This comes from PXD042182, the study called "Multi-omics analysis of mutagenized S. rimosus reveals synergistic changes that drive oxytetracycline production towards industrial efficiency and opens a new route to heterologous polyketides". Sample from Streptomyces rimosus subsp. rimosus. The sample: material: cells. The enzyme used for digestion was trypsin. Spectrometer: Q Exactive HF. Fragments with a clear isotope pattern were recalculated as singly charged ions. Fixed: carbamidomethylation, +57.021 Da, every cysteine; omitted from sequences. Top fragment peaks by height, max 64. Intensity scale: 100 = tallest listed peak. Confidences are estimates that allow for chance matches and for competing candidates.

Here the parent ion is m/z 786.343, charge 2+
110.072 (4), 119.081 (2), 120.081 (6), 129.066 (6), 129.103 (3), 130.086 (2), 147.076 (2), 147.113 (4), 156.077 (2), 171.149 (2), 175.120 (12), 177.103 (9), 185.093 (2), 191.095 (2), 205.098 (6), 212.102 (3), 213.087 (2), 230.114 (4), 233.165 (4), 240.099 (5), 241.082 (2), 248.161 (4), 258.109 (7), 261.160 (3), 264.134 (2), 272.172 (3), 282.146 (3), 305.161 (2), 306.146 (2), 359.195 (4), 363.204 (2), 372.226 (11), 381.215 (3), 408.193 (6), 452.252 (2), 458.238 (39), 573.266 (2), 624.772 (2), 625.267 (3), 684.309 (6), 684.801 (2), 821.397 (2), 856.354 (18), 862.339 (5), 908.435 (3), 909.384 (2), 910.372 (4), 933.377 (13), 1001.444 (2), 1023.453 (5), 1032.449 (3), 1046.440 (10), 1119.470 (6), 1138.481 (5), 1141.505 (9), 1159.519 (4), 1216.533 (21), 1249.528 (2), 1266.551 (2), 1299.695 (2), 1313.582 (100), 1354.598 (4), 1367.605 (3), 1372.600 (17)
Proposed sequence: GFTQDDSHIYCTK
Match probability: 99%
Mods: only the fixed ones
Calculated monoisotopic mass: 1570.6722 Da
Explained intensity: 18%
Bond coverage: 10 of 12
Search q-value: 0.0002
Neutral mass: 1570.671 Da
Residues whose order the peaks leave open: G1-F2, H8-I9
Assigned peaks:
H immonium 110.072
F immonium 120.081
y1-18 129.103
y1-17 130.086
y1 147.113
a2 177.103
b2 205.098
y2 248.161
b3 306.146
y3 408.193
y10-18^2 624.772
y10-17^2 625.267
y11^2 684.309
y6 821.397
y7 908.435
b9 1001.444
y8 1023.453
y9 1138.481
y10-17 1249.528
y10 1266.551
y11 1367.605